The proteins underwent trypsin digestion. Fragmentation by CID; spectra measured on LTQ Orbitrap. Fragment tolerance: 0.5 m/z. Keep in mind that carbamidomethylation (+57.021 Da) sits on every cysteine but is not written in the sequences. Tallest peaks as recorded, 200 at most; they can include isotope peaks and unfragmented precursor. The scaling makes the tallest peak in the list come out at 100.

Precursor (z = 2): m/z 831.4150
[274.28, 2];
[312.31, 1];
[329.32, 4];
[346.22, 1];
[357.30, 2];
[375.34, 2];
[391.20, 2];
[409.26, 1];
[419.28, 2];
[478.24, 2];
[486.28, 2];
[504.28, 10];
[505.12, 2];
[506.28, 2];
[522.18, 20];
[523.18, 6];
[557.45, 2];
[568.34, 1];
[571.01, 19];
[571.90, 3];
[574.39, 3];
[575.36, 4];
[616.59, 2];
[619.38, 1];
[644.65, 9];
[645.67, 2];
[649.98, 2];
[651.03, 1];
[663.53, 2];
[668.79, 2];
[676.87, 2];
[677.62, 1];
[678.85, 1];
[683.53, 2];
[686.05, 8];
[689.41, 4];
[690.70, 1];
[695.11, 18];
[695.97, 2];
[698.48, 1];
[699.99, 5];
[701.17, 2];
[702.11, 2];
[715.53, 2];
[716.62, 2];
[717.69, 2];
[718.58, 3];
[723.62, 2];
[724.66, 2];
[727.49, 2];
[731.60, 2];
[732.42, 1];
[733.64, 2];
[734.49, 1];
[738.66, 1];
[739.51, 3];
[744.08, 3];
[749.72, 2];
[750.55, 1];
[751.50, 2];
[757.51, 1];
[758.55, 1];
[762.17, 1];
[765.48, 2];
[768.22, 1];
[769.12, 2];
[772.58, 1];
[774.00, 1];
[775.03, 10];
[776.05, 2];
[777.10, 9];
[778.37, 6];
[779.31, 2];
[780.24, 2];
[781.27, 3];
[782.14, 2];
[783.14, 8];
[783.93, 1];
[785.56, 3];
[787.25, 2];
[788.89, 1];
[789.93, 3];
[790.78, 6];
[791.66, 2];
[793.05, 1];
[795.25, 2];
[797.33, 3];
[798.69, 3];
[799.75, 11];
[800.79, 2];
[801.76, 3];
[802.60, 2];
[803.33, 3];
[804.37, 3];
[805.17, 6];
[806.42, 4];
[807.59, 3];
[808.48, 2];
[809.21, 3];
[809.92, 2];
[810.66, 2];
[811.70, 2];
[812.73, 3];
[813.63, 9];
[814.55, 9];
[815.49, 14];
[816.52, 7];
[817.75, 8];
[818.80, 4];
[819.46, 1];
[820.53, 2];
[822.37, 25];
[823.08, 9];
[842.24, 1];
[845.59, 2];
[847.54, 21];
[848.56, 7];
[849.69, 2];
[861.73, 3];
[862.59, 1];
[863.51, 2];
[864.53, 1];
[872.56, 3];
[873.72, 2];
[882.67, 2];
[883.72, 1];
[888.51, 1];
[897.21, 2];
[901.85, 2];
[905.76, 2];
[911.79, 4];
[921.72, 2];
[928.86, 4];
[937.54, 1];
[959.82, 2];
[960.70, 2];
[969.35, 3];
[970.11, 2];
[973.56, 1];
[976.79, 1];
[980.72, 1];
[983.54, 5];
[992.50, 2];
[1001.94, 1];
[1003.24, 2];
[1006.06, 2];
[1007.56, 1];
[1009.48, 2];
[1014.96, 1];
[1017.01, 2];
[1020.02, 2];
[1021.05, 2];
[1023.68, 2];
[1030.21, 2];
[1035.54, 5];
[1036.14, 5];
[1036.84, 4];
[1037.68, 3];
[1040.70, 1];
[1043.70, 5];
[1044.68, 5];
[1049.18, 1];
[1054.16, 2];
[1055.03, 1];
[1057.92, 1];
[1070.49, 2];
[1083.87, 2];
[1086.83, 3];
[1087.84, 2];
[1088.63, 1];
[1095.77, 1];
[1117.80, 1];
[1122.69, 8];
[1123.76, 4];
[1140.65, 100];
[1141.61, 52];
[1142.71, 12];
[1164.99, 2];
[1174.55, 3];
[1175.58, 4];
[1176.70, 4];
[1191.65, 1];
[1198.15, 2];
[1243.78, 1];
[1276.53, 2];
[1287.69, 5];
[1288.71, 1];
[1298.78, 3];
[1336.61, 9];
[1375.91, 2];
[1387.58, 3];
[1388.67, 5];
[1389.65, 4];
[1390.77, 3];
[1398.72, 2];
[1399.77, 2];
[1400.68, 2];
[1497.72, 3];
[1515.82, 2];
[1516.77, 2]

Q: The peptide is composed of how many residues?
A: It has 15 residues.

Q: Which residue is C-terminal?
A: It is lysine (K).

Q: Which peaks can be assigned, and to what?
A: y5 574.39 | y6 689.41 | y8 847.54 | y10 1043.70 | y11 1140.65 | y11++ 571.01 | y12++ 644.65 | y13++ 695.11 | y14++ 775.03 | b2 274.28 | b3 375.34 | b4 522.18 | b7 815.49 | b8 872.56 | y3-H2O 329.32 | y11-H2O 1122.69 | y13-H2O++ 686.05 | b4-H2O 504.28 | b7-H2O 797.33 | b14-H2O 1497.72 | p-H2O++ 822.37 | b4-H2O isotope 505.12 | b4 isotope 523.18 | b7 isotope 816.52 | y8 isotope 848.56 | b8 isotope 873.72 | y11 isotope 1141.61

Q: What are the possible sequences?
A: LCTM(+15.99)PPVGTDLNTVK, confident

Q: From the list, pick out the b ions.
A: b2, b3, b4, b7 and b8.

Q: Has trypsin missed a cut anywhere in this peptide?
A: It has none.

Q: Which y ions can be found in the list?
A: y5, y6, y8, y10, y11, y12, y13 and y14.

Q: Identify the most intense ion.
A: The signal at m/z 1140.65 is annotated y11: the last 11 residues (PPVGTDLNTVK), charge 1+.